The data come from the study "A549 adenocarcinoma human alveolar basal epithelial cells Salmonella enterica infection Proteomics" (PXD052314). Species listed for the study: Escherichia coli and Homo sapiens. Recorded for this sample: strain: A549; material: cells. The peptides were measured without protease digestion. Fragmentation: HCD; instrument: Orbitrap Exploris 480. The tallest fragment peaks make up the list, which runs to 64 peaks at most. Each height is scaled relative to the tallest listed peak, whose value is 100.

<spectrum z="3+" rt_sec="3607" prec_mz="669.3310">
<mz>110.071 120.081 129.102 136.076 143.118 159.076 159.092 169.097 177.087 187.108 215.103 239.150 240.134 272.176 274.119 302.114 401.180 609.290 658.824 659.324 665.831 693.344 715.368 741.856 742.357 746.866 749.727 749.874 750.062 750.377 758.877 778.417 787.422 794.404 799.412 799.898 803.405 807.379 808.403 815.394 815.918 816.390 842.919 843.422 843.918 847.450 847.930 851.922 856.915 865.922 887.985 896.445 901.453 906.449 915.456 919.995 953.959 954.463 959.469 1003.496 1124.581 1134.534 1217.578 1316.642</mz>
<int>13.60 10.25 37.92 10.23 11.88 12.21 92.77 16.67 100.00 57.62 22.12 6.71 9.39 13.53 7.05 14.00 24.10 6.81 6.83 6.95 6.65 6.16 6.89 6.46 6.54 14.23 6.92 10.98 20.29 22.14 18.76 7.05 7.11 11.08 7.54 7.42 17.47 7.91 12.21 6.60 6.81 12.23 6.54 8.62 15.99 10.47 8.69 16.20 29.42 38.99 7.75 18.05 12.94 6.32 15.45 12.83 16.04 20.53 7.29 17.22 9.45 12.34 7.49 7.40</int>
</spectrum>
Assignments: 177.087 = y(2), 1134.534 = y(10), 746.866 = y(13)^2, 803.405 = y(14)^2, 896.445 = y(15)^2, 953.959 = y(16)^2, 215.103 = b(2), 401.180 = b(3), 1003.496 = b(8), 741.856 = b(12)^2, 815.394 = b(13)^2, 865.922 = b(14)^2, 915.456 = b(15)^2, 159.076 = y(2)-H2O, 794.404 = y(14)-H2O^2, 856.915 = b(14)-H2O^2, 906.449 = b(15)-H2O^2, 187.108 = a(2), 274.119 = internal DW-CO, 302.114 = internal DW, 110.071 = immonium H, 120.081 = immonium F, 159.092 = immonium W, 742.357 = b(12)^2 13C, 954.463 = y(16)^2 13C
Shortlist: {"VDWLTEKMHARDFTVSA": "99%"}
Chemical formula: C89H136N24O27S
Calculated monoisotopic mass: 2004.9727 Da
Bond coverage: 10 of 16
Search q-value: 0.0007
Observed mass: 2004.971 Da